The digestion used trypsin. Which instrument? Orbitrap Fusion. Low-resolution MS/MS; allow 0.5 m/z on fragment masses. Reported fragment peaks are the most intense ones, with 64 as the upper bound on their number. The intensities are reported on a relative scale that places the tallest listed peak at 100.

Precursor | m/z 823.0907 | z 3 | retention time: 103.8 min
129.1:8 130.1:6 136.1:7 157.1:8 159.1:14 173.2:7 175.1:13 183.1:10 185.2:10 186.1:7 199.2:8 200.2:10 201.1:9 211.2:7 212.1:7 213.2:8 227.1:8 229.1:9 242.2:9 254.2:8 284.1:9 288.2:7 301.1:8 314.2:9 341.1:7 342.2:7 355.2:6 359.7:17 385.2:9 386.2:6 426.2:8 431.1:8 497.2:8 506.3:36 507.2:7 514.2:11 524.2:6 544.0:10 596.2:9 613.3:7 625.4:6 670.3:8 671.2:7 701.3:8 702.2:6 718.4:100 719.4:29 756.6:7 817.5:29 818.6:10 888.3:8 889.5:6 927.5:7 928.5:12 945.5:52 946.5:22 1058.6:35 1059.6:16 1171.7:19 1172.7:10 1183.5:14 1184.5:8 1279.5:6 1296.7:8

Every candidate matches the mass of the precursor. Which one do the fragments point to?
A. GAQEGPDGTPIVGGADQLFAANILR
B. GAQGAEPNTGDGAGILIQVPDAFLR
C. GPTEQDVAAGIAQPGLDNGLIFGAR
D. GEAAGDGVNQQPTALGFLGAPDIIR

The answer is B, GAQGAEPNTGDGAGILIQVPDAFLR. The b and y ions that match come to 5 for A, 18 for B, 2 for C and 8 for D.

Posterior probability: 0.99
Annotation: b2 129.1, y1-H2O 157.1, y1 175.1, a3 229.1, y4++ 254.2, y2 288.2, b4 314.2, y6++ 359.7, b5 385.2, b6-NH3 497.2, y4 506.3, y4 isotope 507.2, b6 514.2, y6-NH3 701.3, y6 718.4, y6 isotope 719.4, y7 817.5, y7 isotope 818.6, y8-H2O 927.5, y8-NH3 928.5, y8 945.5, y8 isotope 946.5, y9 1058.6, y9 isotope 1059.6, y10 1171.7, y10 isotope 1172.7, b14 1183.5, b14 isotope 1184.5, b15-NH3 1279.5, b15 1296.7